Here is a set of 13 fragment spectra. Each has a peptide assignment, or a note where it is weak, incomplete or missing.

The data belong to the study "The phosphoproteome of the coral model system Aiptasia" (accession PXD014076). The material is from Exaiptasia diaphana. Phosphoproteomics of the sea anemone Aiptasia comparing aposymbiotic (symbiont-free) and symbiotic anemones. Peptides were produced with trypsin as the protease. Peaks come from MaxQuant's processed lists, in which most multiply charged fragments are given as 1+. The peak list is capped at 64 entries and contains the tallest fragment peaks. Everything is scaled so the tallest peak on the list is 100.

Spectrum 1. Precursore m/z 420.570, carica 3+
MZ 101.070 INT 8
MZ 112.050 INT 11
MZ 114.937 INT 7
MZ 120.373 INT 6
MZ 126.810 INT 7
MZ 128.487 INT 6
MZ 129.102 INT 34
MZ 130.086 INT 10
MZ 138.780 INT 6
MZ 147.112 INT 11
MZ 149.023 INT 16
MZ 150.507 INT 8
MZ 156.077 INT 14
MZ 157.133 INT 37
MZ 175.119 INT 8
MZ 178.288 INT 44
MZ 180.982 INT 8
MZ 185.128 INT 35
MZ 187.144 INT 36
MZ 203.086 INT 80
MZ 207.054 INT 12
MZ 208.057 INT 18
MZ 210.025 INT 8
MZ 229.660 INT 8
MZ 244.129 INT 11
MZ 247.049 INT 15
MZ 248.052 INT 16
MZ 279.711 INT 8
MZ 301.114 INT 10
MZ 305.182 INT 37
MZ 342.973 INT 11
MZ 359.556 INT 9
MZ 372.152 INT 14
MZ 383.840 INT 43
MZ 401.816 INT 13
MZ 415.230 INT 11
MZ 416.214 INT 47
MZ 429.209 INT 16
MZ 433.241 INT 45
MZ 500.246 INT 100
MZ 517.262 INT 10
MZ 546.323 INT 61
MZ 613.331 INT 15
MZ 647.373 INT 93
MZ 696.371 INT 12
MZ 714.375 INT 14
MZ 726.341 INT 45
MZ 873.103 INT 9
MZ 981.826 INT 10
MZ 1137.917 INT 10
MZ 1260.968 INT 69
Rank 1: KDQGAITLQASK (confident)
Monoisotopic mass: 1258.6881 Da
Bonds covered: 8 of 11
Order not shown by the fragments: K1-D2, Q3-G4, A10-S11
Ions assigned: 147.112 [y1] | 305.182 [y3] | 433.241 [y4] | 546.323 [y5] | 647.373 [y6] | 244.129 [b2] | 429.209 [b4] | 500.246 [b5] | 613.331 [b6] | 714.375 [b7] | 129.102 [y1-H2O] | 130.086 [y1-NH3] | 415.230 [y4-H2O] | 416.214 [y4-NH3] | 696.371 [b7-H2O] | 157.133 [int. AI-CO] | 185.128 [int. AI] | 301.114 [int. DQG] | 372.152 [int. DQGA] | 101.070 [immonium Q]

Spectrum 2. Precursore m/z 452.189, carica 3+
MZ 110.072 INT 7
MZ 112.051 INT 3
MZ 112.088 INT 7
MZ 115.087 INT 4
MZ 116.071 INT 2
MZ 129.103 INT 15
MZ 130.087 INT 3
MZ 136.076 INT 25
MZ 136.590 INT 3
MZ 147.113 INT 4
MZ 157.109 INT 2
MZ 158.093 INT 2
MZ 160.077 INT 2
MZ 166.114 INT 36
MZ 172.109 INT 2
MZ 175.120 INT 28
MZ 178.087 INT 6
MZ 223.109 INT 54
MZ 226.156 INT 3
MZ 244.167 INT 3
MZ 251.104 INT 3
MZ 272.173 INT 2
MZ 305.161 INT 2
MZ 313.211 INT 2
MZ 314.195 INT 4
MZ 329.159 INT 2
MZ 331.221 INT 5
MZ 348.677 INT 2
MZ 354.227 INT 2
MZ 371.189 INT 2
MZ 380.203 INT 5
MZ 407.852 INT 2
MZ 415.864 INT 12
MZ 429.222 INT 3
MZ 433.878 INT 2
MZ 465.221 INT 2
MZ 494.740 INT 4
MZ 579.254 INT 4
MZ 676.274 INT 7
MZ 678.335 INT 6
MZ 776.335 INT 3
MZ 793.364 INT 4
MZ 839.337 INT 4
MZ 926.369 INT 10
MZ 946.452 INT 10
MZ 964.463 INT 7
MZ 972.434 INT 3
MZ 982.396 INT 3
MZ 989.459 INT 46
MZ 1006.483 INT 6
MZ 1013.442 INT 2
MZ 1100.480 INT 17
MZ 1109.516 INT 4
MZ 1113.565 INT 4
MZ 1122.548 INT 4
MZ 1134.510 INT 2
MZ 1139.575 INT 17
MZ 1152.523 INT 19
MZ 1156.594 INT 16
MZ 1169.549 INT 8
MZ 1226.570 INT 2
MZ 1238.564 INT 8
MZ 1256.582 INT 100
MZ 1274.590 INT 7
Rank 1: SYGRDS[+79.9663]YDRR (confident)
Monoisotopic mass: 1353.5463 Da
Bonds covered: 5 of 9
Order not shown by the fragments: S1-Y2, G3-D5, Y7-D8
Ions assigned: 175.120 [y1] | 331.221 [y2] | 166.114 [y2^2+] | 305.161 [y4^2+] | 251.104 [b2] | 579.254 [b5] | 157.109 [y1-H2O] | 158.093 [y1-NH3] | 313.211 [y2-H2O] | 314.195 [y2-NH3] | 429.222 [y3-NH3] | 678.335 [y5-H3PO4] | 793.364 [y6-H3PO4] | 1006.483 [y8-H3PO4] | 1169.549 [y9-H3PO4] | 926.369 [b8-H3PO4] | 223.109 [a2] | 329.159 [int. GRD] | 112.088 [immonium R-NH3] | 136.076 [immonium Y]

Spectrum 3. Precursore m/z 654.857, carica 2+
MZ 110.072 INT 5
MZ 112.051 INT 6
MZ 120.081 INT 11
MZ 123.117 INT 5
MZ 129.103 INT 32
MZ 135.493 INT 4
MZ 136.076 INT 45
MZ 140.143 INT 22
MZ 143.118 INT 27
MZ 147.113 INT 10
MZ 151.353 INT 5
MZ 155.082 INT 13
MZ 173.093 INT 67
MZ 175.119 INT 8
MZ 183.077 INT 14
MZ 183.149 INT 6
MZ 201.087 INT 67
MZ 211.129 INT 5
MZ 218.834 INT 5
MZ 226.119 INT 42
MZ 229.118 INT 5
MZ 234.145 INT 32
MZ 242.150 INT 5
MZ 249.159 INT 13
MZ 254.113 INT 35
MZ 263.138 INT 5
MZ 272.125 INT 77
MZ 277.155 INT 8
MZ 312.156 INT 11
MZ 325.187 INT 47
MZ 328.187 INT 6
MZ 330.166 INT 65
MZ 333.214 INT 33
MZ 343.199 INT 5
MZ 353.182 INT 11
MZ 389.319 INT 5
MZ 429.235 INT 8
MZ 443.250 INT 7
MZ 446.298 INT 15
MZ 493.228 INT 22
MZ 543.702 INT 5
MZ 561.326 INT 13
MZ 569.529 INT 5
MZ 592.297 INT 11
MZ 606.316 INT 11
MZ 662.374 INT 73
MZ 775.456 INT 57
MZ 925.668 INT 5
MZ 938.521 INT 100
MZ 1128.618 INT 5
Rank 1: EAAVYLTDLVSK (confident)
Monoisotopic mass: 1307.6973 Da
Bonds covered: 10 of 11
Order not shown by the fragments: E1-A2
Ions assigned: 147.113 [y1] | 234.145 [y2] | 333.214 [y3] | 446.298 [y4] | 561.326 [y5] | 662.374 [y6] | 775.456 [y7] | 938.521 [y8] | 201.087 [b2] | 272.125 [b3] | 129.103 [y1-H2O] | 183.077 [b2-H2O] | 254.113 [b3-H2O] | 353.182 [b4-H2O] | 173.093 [a2] | 229.118 [int. DL] | 242.150 [int. AAV] | 249.159 [int. YL-CO] | 263.138 [int. VY] | 277.155 [int. YL] | 312.156 [int. LTD-H2O] | 328.187 [int. DLV] | 330.166 [int. LTD] | 429.235 [int. TDLV] | 443.250 [int. LTDL] | 493.228 [int. YLTD] | 136.076 [immonium Y]

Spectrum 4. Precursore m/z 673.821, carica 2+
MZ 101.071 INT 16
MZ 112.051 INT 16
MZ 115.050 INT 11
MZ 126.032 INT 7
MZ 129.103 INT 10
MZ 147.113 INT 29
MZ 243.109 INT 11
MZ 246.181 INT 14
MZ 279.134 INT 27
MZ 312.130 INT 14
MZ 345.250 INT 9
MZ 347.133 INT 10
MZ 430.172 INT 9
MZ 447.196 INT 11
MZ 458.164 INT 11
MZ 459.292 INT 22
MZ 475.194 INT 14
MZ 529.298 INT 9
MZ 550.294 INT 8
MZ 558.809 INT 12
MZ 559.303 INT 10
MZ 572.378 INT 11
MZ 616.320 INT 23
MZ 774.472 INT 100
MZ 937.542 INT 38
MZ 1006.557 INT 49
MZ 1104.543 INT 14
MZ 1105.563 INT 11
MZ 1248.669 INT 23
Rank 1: GGQS[+79.9663]YTTLNVVK (confident)
Monoisotopic mass: 1345.6279 Da
Bonds covered: 9 of 11
Order not shown by the fragments: none
Ions assigned: 147.113 [y1] | 246.181 [y2] | 345.250 [y3] | 459.292 [y4] | 572.378 [y5] | 774.472 [y7] | 937.542 [y8] | 1104.543 [y9] | 115.050 [b2] | 243.109 [b3] | 129.103 [y1-H2O] | 1006.557 [y9-H3PO4] | 312.130 [b4-H3PO4] | 475.194 [b5-H3PO4] | 101.071 [immonium Q]

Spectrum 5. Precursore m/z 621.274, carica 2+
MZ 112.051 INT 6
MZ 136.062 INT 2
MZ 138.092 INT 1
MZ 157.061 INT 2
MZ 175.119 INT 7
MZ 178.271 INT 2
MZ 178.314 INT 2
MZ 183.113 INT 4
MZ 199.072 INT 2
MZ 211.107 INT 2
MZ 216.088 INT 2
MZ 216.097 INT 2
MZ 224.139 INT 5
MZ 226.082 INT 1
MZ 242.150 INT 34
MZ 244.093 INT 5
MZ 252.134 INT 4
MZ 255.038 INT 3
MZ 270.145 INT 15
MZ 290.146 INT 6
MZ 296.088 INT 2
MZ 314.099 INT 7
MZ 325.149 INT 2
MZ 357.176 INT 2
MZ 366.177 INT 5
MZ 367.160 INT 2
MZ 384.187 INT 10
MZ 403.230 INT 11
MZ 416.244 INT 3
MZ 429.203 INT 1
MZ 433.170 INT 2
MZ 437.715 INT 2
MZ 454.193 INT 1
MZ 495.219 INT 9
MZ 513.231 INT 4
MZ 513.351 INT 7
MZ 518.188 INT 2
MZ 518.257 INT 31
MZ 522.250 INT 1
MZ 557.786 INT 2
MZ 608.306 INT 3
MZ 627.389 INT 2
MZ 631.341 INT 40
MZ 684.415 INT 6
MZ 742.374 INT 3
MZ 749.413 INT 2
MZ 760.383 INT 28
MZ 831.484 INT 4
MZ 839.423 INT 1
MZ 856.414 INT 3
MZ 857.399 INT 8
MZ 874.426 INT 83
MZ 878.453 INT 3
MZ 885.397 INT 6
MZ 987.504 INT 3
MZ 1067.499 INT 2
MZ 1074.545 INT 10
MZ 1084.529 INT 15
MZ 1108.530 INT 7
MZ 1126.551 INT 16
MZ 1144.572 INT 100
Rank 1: S[+79.9663]SINELDIDR (fairly confident); else SS[+79.9663]INELDIDR (doubtful)
The site of the modification is ambiguous.
Monoisotopic mass: 1240.5337 Da
Bonds covered: 9 of 9
Order not shown by the fragments: none
Ions assigned (top candidate): 175.119 [y1] | 290.146 [y2] | 403.230 [y3] | 518.257 [y4] | 631.341 [y5] | 760.383 [y6] | 874.426 [y7] | 437.715 [y7^2+] | 987.504 [y8] | 1074.545 [y9] | 255.038 [b2] | 742.374 [y6-H2O] | 856.414 [y7-H2O] | 857.399 [y7-NH3] | 429.203 [y7-NH3^2+] | 157.061 [b2-H3PO4] | 270.145 [b3-H3PO4] | 384.187 [b4-H3PO4] | 513.231 [b5-H3PO4] | 216.097 [int. NE-CO] | 226.082 [int. NE-H2O] | 244.093 [int. NE] | 357.176 [int. INE]

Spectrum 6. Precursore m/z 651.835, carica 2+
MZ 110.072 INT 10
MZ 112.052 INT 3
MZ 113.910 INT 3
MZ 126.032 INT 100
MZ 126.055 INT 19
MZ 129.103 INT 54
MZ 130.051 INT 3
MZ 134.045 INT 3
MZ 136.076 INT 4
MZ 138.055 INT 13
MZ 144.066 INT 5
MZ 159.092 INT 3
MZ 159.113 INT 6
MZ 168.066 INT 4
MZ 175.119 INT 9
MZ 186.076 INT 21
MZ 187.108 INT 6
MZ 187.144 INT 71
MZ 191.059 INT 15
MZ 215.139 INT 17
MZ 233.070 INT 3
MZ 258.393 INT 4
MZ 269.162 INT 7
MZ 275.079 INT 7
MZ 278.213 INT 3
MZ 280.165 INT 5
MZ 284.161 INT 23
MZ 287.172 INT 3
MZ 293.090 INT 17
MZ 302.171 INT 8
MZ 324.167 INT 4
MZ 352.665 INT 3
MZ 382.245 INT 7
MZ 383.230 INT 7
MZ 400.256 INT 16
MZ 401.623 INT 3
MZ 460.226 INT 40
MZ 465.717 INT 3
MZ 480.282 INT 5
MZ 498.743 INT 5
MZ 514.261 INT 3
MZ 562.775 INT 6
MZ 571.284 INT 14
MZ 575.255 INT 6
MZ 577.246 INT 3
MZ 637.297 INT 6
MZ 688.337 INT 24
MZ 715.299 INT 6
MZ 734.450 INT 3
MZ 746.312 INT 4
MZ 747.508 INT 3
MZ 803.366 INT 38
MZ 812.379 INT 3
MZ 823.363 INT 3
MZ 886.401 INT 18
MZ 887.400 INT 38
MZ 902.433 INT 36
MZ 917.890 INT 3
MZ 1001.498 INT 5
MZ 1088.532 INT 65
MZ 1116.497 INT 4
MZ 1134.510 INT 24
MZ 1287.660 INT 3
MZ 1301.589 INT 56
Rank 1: TISVVDLDGNNR (confident)
Monoisotopic mass: 1301.6575 Da
Bonds covered: 8 of 11
Order not shown by the fragments: T1-I2, G9-N11
Ions assigned: 175.119 [y1] | 460.226 [y4] | 575.255 [y5] | 688.337 [y6] | 803.366 [y7] | 902.433 [y8] | 1001.498 [y9] | 1088.532 [y10] | 215.139 [b2] | 302.171 [b3] | 284.161 [b3-H2O] | 383.230 [b4-H2O] | 187.144 [a2]

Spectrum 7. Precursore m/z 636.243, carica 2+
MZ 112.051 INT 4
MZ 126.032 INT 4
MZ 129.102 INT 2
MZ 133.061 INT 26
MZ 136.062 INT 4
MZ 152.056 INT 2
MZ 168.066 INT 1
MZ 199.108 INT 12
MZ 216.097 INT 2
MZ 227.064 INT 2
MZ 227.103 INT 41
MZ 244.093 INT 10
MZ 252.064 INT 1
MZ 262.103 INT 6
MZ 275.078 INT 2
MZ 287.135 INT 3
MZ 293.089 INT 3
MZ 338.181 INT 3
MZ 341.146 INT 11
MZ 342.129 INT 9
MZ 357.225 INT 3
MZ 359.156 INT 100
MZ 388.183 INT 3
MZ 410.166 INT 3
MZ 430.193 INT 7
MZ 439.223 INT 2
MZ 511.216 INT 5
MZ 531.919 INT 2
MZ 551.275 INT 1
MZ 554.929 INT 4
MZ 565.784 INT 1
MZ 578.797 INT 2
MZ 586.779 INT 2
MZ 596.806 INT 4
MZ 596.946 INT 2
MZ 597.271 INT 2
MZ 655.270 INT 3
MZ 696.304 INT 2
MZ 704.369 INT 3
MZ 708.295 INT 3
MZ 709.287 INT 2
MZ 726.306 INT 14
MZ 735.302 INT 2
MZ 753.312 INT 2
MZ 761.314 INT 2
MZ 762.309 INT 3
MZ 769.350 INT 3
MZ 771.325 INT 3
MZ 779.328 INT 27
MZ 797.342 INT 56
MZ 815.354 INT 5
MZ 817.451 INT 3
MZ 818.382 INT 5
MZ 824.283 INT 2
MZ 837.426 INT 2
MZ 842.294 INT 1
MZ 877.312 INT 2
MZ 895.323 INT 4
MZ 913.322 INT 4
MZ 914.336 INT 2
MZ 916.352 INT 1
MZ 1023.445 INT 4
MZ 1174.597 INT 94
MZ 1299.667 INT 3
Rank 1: TGQTTS[+79.9663]DAAPEN (tentative); else TGQTT[+79.9663]SDAAPEN (doubtful)
The site of the modification is ambiguous.
Ions assigned (top candidate): 133.061 [y1] | 262.103 [y2] | 359.156 [y3] | 430.193 [y4] | 287.135 [b3] | 388.183 [b4] | 842.294 [b8] | 913.322 [b9] | 244.093 [y2-H2O] | 341.146 [y3-H2O] | 342.129 [y3-NH3] | 824.283 [b8-H2O] | 815.354 [b9-H3PO4] | 895.323 [b9-H2O]

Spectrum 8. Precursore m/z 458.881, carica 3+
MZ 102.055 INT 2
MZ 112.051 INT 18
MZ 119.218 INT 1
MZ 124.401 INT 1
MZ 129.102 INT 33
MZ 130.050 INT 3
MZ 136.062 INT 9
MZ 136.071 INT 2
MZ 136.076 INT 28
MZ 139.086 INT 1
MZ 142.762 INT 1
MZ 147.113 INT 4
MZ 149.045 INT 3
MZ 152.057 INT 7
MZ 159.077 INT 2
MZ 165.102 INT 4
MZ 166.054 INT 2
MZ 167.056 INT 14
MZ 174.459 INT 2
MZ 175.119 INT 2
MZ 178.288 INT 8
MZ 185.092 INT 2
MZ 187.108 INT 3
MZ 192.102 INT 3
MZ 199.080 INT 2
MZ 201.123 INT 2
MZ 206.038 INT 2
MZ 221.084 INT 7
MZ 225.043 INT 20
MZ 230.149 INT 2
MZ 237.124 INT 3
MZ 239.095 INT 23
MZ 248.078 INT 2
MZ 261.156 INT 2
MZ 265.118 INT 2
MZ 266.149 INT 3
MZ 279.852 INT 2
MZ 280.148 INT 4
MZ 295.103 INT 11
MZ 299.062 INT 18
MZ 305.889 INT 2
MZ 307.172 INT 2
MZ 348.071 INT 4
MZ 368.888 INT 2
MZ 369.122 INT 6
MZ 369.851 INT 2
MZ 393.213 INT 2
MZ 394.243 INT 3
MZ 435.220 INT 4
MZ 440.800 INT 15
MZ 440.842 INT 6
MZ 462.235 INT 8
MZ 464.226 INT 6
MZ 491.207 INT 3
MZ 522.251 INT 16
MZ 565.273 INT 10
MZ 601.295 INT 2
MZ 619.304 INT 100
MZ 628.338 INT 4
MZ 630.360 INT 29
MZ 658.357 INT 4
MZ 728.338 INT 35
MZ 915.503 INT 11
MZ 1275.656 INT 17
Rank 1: YTKS[+79.9663]PVPSSSNK (confident)
Monoisotopic mass: 1373.6228 Da
Bonds covered: 7 of 11
Order not shown by the fragments: Y1-T2, S4-V6
Ions assigned: 147.113 [y1] | 261.156 [y2] | 435.220 [y4] | 522.251 [y5] | 619.304 [y6] | 265.118 [b2] | 393.213 [b3] | 129.102 [y1-H2O] | 601.295 [y6-H2O] | 462.235 [b4-H3PO4] | 280.148 [b5-H3PO4^2+] | 658.357 [b6-H3PO4] | 237.124 [a2] | 136.076 [immonium Y]

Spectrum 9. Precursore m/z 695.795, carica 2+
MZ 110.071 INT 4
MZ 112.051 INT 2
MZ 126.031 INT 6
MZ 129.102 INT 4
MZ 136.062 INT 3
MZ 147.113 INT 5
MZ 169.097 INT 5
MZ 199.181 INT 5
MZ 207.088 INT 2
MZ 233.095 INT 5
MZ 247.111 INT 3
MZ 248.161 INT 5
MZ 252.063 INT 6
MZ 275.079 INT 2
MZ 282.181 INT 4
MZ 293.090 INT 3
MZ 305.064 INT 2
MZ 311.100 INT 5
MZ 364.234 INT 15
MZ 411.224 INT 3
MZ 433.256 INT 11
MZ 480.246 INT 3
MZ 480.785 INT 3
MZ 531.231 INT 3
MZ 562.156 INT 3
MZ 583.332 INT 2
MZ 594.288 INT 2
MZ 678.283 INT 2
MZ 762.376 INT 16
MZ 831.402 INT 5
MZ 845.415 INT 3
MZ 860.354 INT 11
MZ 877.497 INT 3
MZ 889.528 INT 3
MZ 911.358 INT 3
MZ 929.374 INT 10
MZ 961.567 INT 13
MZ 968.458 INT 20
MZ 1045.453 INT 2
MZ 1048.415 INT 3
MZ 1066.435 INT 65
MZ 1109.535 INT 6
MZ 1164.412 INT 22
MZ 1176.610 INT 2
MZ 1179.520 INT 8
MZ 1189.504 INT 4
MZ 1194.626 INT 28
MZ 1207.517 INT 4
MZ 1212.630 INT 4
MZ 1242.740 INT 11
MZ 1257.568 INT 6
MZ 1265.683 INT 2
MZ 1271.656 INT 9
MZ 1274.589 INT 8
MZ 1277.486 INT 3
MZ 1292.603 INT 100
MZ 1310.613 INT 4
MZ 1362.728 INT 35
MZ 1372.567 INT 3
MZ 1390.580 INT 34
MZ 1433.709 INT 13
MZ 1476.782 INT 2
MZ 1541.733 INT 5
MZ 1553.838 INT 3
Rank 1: LLHS[+79.9663]PANS[+79.9663]YTK (confident)
Monoisotopic mass: 1389.5731 Da
Bonds covered: 7 of 10
Order not shown by the fragments: P5-S8
Ions assigned: 147.113 [y1] | 248.161 [y2] | 411.224 [y3] | 860.354 [y7] | 1164.412 [y9] | 1277.486 [y10] | 364.234 [b3] | 531.231 [b4] | 129.102 [y1-H2O] | 480.246 [y4-H3PO4] | 594.288 [y5-H3PO4] | 762.376 [y7-H3PO4] | 929.374 [y8-H3PO4] | 1066.435 [y9-H3PO4] | 1179.520 [y10-H3PO4] | 433.256 [b4-H3PO4] | 1045.453 [b9-H3PO4] | 199.181 [a2] | 1390.580 [p] | 110.071 [immonium H]

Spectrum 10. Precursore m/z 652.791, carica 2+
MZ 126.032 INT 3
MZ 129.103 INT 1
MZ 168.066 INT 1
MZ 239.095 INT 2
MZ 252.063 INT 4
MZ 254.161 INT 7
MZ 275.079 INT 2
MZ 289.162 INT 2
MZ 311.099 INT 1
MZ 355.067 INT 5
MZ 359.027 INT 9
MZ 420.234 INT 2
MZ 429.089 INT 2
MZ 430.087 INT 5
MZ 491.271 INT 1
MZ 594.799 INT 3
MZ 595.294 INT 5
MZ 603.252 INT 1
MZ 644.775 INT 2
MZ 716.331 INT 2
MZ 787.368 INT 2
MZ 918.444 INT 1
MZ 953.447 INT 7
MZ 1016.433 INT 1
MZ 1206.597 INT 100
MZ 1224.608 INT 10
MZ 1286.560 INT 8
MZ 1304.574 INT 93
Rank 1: RPPS[+79.9663]APSNENR (fairly confident)
Monoisotopic mass: 1303.5670 Da
Bonds covered: 4 of 10
Order not shown by the fragments: R1-P2, P3-S4, P6-E9, N10-R11
Ions assigned: 289.162 [y2] | 716.331 [y6] | 787.368 [y7] | 254.161 [b2] | 953.447 [y9-H3PO4] | 420.234 [b4-H3PO4] | 491.271 [b5-H3PO4] | 918.444 [b9-H3PO4] | 1304.574 [p]

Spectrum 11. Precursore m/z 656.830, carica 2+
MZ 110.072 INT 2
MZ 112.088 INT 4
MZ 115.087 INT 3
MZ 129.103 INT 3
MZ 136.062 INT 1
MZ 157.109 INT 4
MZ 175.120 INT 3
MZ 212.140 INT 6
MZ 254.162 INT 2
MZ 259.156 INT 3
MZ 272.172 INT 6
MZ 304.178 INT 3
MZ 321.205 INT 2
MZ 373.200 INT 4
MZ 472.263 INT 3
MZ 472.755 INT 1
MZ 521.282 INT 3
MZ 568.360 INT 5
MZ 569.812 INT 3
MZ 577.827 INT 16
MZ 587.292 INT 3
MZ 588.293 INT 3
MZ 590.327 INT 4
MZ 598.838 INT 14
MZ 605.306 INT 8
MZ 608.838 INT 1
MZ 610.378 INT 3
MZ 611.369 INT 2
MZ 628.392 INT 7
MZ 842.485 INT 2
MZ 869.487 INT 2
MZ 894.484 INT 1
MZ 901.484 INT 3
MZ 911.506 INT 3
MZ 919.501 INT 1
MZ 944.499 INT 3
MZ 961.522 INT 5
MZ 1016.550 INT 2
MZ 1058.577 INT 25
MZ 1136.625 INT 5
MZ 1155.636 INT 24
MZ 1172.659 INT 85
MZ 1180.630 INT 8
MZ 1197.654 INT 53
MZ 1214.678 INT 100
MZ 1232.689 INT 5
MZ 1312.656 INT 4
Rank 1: RFS[+79.9663]VDLSRPR (fairly confident)
Monoisotopic mass: 1311.6449 Da
Bonds covered: 5 of 9
Order not shown by the fragments: R1-F2, V4-D5, L6-R8
Ions assigned: 175.120 [y1] | 272.172 [y2] | 628.392 [y5] | 842.485 [y7] | 304.178 [b2] | 157.109 [y1-H2O] | 254.162 [y2-H2O] | 610.378 [y5-H2O] | 611.369 [y5-NH3] | 911.506 [y8-H3PO4] | 1058.577 [y9-H3PO4] | 373.200 [b3-H3PO4] | 587.292 [b5-H3PO4] | 1312.656 [p] | 112.088 [immonium R-NH3]

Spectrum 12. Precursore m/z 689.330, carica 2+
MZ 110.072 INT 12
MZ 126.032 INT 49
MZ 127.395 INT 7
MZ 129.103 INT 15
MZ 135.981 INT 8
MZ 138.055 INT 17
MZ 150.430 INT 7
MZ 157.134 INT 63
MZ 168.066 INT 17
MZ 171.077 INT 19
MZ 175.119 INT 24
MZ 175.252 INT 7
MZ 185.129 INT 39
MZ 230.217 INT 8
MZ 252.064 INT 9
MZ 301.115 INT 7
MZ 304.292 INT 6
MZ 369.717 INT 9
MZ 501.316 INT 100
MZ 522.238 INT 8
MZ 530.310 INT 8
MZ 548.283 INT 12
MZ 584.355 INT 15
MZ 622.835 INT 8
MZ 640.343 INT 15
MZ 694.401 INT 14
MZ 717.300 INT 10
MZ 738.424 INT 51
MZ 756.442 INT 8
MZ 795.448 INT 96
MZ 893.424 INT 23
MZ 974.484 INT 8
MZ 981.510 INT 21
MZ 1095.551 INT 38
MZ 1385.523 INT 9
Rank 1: ALNGEGPGT[+79.9663]PTKR (confident)
Monoisotopic mass: 1376.6449 Da
Bonds covered: 4 of 12
Order not shown by the fragments: A1-L2, N3-E5, G6-T9, P10-K12
Ions assigned: 175.119 [y1] | 501.316 [y4] | 893.424 [y8] | 185.129 [b2] | 584.355 [y5-H3PO4] | 738.424 [y7-H3PO4] | 369.717 [y7-H3PO4^2+] | 795.448 [y8-H3PO4] | 981.510 [y10-H3PO4] | 1095.551 [y11-H3PO4] | 548.283 [y11-H3PO4^2+] | 157.134 [a2] | 640.343 [p-H3PO4^2+] | 301.115 [int. NGE]

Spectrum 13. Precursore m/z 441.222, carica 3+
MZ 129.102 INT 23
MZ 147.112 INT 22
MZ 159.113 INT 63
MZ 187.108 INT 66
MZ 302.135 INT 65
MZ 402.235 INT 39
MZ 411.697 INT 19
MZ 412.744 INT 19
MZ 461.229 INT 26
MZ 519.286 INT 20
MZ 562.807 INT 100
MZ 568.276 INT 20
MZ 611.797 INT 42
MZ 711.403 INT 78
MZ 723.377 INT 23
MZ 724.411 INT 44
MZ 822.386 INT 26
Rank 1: VSVDVPRS[+79.9663]PGTK (confident)
Monoisotopic mass: 1320.6439 Da
Bonds covered: 6 of 11
Order not shown by the fragments: V3-D4, P6-S8, P9-T11
Ions assigned: 147.112 [y1] | 402.235 [y4] | 822.386 [y7] | 411.697 [y7^2+] | 461.229 [y8^2+] | 568.276 [y10^2+] | 611.797 [y11^2+] | 187.108 [b2] | 129.102 [y1-H2O] | 724.411 [y7-H3PO4] | 519.286 [y10-H3PO4^2+] | 562.807 [y11-H3PO4^2+] | 159.113 [a2] | 302.135 [int. SVD]